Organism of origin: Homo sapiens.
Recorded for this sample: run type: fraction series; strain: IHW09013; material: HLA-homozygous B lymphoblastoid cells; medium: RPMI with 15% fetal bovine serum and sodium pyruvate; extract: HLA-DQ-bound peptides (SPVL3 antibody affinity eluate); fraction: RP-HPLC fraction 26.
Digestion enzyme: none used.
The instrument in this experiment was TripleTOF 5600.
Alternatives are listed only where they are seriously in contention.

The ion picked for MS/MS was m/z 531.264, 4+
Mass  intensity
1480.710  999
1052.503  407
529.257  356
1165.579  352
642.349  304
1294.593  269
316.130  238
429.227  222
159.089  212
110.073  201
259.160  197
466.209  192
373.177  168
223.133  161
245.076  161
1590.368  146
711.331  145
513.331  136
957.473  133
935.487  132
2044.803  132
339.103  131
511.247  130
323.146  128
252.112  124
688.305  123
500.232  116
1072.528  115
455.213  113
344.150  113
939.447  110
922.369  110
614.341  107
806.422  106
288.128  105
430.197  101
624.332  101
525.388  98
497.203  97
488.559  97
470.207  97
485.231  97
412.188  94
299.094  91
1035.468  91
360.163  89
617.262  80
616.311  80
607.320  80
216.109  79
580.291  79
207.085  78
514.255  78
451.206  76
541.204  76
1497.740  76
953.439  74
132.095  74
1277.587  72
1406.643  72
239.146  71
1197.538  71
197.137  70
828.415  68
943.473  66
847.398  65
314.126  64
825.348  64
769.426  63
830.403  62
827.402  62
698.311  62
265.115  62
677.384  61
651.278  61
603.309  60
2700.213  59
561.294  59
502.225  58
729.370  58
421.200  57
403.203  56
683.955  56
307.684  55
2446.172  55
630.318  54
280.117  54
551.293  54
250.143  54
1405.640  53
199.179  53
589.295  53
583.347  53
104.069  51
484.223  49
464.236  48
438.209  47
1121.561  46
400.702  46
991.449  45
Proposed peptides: {"GKEDVIWELLNHAQEHFG": "99%"}
Modifications: none; Chemical formula: C96H140N26O29; Monoisotopic mass: 2121.0280 Da; Share of listed intensity explained: 52%; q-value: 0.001
Peak identities: 110.073 immonium H; 159.089 immonium W; 207.085 b4-NH3++; 245.076 int ED; 252.112 int NH; 316.130 int WE; 323.146 int NHA; 344.150 int EDV; 360.163 y3; 373.177 int KED; 412.188 b4-H2O; 430.197 b4; 451.206 int NHAQ; 466.209 int HAQE; 470.207 y8++; 511.247 b5-H2O; 529.257 b5; 603.309 y15+++; 617.262 y5; 624.332 b6-H2O; 642.349 b6; 688.305 y6; 825.348 y7; 828.415 b7; 922.369 y8-NH3; 939.447 b8-H2O; 957.473 b8; 1035.468 y9-NH3; 1052.503 y9; 1165.579 y10; 1277.587 y11-NH3; 1294.593 y11; 1480.710 y12